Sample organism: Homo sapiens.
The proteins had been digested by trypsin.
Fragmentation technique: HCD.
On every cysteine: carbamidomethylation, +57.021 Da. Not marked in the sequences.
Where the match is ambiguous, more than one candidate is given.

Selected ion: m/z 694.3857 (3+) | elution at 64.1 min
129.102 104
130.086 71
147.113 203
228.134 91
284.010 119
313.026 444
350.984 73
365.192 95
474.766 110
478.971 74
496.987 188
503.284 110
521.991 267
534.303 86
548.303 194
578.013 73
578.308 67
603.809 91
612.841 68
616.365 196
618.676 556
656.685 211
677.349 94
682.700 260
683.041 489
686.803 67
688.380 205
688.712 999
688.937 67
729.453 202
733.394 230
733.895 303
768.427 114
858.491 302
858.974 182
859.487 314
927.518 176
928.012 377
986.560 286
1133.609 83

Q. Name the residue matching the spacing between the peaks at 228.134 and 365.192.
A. The interval measures 137.058 and matches histidine (H), residue mass 137.059.

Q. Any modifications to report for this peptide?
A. No, nothing to report.

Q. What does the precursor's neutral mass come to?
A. 2080.135 Da, from (m/z − 1.00728) × 3.

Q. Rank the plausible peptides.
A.
  LNHNVKELFQELLNLEK [0.99]

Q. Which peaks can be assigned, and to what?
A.
  688.71 prec-NH3+++
  618.68 y15+++
  928.01 y15++ isotope
  859.49 y7 isotope
  733.90 b12++ isotope
  858.49 y7
  986.56 y8
  733.39 b12++
  688.38 y11++
  147.11 y1
  729.45 y6
  616.37 y5
  548.30 b9++
  858.97 y14++
  927.52 y15++
  503.28 y4
  474.77 b8++
  129.10 y1-H2O
  365.19 b3
  228.13 b2
  603.81 b10-NH3++
  1133.61 y9
  130.09 y1-NH3
  578.31 b5